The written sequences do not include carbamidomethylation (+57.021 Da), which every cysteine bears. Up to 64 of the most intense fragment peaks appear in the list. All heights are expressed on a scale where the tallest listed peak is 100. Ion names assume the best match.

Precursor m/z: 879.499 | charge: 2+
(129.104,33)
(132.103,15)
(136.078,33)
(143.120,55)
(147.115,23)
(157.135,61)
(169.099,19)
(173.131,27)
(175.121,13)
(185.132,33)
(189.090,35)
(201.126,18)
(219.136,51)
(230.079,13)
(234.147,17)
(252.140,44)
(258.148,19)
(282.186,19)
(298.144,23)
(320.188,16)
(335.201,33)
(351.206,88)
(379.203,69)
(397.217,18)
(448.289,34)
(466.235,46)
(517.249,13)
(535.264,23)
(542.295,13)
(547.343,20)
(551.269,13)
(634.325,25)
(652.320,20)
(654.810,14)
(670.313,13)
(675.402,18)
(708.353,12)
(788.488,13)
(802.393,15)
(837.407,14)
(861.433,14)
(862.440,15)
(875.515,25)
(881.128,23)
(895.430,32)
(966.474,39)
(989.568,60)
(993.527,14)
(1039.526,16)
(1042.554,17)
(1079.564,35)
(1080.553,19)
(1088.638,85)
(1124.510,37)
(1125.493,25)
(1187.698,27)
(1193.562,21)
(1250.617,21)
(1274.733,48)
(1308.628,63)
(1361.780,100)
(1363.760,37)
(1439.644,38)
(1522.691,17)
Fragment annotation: y1 147.115, y2 234.147, y5 547.343, y6 675.402, y7 788.488, y8 875.515, y9 989.568, y10 1088.638, y11 1187.698, y12 1274.733, y13 1361.780, b3 298.144, y1-H2O 129.104, b4-H2O 379.203, b5-H2O 466.235, b7-H2O 652.320
Suggested sequence: EPAVSSVVNSIQVLTSK
Est. probability: 0.99
Modifications: none; Calculated monoisotopic mass: 1756.9571 Da; Cleavages seen: 12 of 16; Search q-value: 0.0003; Taxon: Homo sapiens; Cleavage: one end was not made by the enzyme; Order taken from the database: E1-A3, V13-T15

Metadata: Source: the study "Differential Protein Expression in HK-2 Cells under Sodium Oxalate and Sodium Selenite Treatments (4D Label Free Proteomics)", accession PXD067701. The specimen is from Homo sapiens. Recorded for this sample: strain: HK-2; material: cells; treatment: sodium oxalate. The digestion used trypsin. How were the spectra acquired? On Q Exactive, using HCD.